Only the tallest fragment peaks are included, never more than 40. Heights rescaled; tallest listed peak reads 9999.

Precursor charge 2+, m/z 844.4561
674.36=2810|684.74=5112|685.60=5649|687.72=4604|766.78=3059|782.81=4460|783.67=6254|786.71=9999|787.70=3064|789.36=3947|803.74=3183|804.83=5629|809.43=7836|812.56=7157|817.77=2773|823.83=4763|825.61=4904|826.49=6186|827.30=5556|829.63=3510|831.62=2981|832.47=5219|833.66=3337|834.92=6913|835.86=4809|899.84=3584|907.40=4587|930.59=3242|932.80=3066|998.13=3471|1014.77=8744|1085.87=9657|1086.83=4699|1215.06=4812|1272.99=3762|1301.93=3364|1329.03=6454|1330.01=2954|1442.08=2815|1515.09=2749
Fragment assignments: y6 685.60 | y7 +T 786.71 | y8 +L 899.84 | y9 +D 1014.77 | y10 +A 1085.87 | y11 +E 1215.06 | y12 +N 1329.03 | y13 +L 1442.08 | b6 674.36 | b7 +D 789.36 | b12 1301.93 | y7 isotope 787.70 | y10 isotope 1086.83 | y12 isotope 1330.01
Rank 1: M[Oxidation]VLNEADLTNALLVR
Reliability: 99%
Chemical formula: C72H126N20O24S
Calculated monoisotopic mass: 1686.8975 Da
Share of listed intensity explained: 38%
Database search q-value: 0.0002
Order taken from the database: M1-V2, N10-L12, L13-R15

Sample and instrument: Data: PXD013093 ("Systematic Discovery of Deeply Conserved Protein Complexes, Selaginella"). Source species: Selaginella moellendorffii. Sample details: run type: fraction series; material: green tissue; extract: native protein extract, size exclusion chromatography; fraction: SEC fraction 12. Peptides were generated by digestion with trypsin. Mass spectrometer used: Orbitrap Fusion Lumos. Fragment m/z values are accurate only to about 0.5.